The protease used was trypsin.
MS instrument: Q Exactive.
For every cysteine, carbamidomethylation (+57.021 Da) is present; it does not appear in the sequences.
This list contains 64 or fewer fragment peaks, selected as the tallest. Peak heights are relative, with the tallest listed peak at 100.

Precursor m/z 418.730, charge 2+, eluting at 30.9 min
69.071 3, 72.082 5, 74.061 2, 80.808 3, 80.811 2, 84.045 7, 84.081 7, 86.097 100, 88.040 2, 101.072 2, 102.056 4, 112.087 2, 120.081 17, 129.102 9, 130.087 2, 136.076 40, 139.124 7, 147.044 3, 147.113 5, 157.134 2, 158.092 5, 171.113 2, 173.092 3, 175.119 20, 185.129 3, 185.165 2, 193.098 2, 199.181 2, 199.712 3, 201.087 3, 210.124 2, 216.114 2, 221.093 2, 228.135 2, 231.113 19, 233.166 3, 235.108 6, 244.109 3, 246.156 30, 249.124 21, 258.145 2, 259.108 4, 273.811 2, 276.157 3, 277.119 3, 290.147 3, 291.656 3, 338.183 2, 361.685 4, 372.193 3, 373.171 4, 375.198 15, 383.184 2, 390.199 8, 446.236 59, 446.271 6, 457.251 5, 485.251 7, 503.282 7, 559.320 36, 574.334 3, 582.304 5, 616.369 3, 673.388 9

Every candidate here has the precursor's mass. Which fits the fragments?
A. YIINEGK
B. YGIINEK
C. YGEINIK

Answer: B (YGIINEK). The counts of b and y ions that match are 2 for A, 7 for B and 4 for C.

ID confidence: near certain
Fragment annotation: [(86.097, "Imm-L/I"), (136.076, "Imm-Y"), (673.388, "y6"), (129.102, "y1-H2O"), (390.199, "y3"), (503.282, "y4"), (84.045, "Imm-E-H2O"), (84.081, "Imm-K-NH3"), (147.113, "y1"), (373.171, "y3-NH3"), (102.056, "Imm-E"), (276.157, "y2"), (372.193, "y3-H2O"), (616.369, "y5"), (130.087, "y1-NH3"), (221.093, "b2"), (258.145, "y2-H2O"), (193.098, "a2")]